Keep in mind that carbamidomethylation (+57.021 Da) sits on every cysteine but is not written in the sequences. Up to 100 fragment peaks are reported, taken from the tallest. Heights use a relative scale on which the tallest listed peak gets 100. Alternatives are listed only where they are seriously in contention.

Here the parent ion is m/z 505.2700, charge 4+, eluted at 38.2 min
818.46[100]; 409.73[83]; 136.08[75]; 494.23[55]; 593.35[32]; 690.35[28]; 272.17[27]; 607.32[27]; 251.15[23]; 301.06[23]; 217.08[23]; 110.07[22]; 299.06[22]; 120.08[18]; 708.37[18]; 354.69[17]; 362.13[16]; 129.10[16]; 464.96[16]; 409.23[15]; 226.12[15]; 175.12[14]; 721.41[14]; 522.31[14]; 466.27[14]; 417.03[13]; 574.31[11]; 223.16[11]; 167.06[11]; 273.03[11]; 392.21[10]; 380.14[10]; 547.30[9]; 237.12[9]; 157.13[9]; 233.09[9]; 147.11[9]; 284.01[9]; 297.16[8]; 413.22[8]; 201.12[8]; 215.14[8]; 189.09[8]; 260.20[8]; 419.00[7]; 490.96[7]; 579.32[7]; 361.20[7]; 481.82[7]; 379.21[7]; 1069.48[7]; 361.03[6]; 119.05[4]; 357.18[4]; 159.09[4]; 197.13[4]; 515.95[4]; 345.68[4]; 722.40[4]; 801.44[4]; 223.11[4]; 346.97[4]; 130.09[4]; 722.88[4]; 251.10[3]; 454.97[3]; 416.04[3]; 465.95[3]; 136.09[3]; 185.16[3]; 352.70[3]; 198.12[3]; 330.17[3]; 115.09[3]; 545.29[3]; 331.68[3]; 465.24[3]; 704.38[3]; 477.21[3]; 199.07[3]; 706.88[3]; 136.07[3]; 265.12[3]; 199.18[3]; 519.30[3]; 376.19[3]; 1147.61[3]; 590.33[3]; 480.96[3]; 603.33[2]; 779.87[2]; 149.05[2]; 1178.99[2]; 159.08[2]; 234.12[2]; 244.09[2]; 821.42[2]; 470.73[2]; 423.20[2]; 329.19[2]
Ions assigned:
175.12 → y(1)
272.17 → y(2)
409.23 → y(3)
522.31 → y(4)
593.35 → y(5)
721.41 → y(6)
818.46 → y(7)
409.73 → y(7)^2
466.27 → y(8)^2
1147.61 → y(10)
574.31 → y(10)^2
251.15 → b(2)
379.21 → b(3)
494.23 → b(4)
607.32 → b(5)
708.37 → b(6)
354.69 → b(6)^2
704.38 → y(6)-NH3
352.70 → y(6)-NH3^2
801.44 → y(7)-NH3
361.20 → b(3)-H2O
477.21 → b(4)-NH3
690.35 → b(6)-H2O
345.68 → b(6)-H2O^2
470.73 → b(8)-H2O^2
1069.48 → b(9)-H2O
223.16 → a(2)
579.32 → a(5)
189.09 → int(SE-CO)
197.13 → int(LT-H2O)
198.12 → int(PQ-CO)
199.07 → int(SE-H2O)
215.14 → int(LT)
217.08 → int(SE)
223.11 → int(YS-CO)
226.12 → int(PQ)
233.09 → int(YS-H2O)
237.12 → int(TY-CO)
244.09 → int(QD)
251.10 → int(YS)
265.12 → int(TY)
297.16 → int(PQA)
330.17 → int(DLT)
357.18 → int(LQD)
362.13 → int(YSE-H2O)
380.14 → int(YSE)
465.24 → int(LTYS)
547.30 → int(PQALH)
110.07 → Imm-H
136.08 → Imm-Y
Proposed peptides:
* HLQDLTYSEIPQALHPR (90%)
Theoretical neutral mass: 2017.0381 Da; Backbone bonds with an ion: 14 of 16; Protein: KICSTOR complex protein SZT2 (SZT2, Q5T011); Taxon: Homo sapiens; Order not fixed by the main ion series: H1-L2, S8-E9

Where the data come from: This sample is of Homo sapiens origin. The digesting enzyme was trypsin. The fragments were produced by HCD.